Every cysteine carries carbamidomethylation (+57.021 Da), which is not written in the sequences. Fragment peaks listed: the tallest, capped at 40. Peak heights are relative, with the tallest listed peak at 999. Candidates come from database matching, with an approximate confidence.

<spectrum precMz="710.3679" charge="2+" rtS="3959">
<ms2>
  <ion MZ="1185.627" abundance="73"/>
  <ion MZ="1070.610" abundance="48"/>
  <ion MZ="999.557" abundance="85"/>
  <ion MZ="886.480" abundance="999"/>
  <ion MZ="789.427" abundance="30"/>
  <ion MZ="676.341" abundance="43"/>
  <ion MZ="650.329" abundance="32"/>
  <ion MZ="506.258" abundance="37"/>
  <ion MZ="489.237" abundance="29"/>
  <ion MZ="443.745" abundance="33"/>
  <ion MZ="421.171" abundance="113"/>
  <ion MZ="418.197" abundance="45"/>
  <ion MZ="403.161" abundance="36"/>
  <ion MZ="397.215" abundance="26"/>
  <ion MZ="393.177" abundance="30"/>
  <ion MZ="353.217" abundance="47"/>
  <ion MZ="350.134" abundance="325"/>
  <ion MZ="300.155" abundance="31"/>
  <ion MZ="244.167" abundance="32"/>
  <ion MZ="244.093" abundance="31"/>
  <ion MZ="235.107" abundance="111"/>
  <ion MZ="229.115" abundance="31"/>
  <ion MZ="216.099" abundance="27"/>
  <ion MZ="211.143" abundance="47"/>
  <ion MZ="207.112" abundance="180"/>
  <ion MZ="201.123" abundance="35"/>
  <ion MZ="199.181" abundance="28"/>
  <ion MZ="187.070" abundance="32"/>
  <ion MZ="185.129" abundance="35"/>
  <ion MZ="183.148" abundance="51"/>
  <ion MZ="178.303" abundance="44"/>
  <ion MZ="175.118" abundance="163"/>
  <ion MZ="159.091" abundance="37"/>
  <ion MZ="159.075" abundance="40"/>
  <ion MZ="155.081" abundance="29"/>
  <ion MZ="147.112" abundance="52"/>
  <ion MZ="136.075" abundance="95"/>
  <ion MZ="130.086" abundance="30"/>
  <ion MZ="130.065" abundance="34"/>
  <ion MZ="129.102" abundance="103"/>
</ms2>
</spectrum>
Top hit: SFDALPLAALMN[Deamidated]R - very likely, 95%
PTMs: deamidation on N12
Molecular formula: C63H102N16O19S
Precursor mass error: -1.1 ppm
Share of listed intensity explained: 47%
Residues whose order the peaks leave open: S1-F2, A8-L10, M11-N12
Identified fragments:
- int. DA-28, 159.075
- y1, 175.118
- int. LP-28, 183.148
- int. AL, 185.129
- int. DA, 187.070
- a2, 207.112
- int. LP, 211.143
- b2, 235.107
- int. DAL, 300.155
- b3, 350.134
- int. PLAA, 353.217
- a4, 393.177
- b4-18, 403.161
- b4, 421.171
- y8(2+), 443.745
- y6, 676.341
- y7, 789.427
- b10, 999.557
- y10, 1070.610
- y11, 1185.627

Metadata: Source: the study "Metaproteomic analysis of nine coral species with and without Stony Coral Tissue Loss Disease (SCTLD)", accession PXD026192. Recorded for this sample: organism: Dichocoenia stokesii; material: coral nubbin (tissue with skeleton). The digestion used trypsin. The mass spectrometer used for acquisition was Orbitrap Fusion Lumos.